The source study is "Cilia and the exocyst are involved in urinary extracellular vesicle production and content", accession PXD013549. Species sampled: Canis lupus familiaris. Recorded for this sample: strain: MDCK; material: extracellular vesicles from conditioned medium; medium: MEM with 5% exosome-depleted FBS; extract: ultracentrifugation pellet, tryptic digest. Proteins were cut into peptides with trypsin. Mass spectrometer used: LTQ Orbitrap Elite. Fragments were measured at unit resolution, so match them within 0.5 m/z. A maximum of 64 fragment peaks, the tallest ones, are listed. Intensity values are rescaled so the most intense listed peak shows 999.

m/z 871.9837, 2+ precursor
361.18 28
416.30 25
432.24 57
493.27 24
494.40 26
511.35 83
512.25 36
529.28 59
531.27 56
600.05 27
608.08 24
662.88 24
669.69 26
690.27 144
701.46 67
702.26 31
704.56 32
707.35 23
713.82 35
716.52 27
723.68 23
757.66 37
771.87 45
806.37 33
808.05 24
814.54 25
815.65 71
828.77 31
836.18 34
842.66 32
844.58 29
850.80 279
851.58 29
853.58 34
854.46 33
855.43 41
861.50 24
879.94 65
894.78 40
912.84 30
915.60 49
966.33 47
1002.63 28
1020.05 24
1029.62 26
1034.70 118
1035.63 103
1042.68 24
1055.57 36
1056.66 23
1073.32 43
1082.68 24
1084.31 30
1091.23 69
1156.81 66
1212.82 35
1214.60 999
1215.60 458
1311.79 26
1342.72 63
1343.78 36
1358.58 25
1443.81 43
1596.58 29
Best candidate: ISVTQPDSTIGIVAVDK (99%)
Modifications: none
Chemical formula: C76H131N19O27
Theoretical neutral mass: 1741.9462 Da
Intensity explained: 51%
Bond coverage: 11 of 16
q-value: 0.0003
Protein match: CD109 antigen (CD109, A0A5F4D8V4)
Protein positions: 710-726
Organism: Canis lupus
Annotated peaks:
361.18 → y3
432.24 → y4
511.35 → b5-H2O
529.28 → b5
531.27 → y5
701.46 → y7
771.87 → y15 2+
814.54 → y8
915.60 → y9
1002.63 → y10
1042.68 → b10
1214.60 → y12
1215.60 → y12 isotope
1311.79 → b13
1342.72 → y13
1343.78 → y13 isotope
1443.81 → y14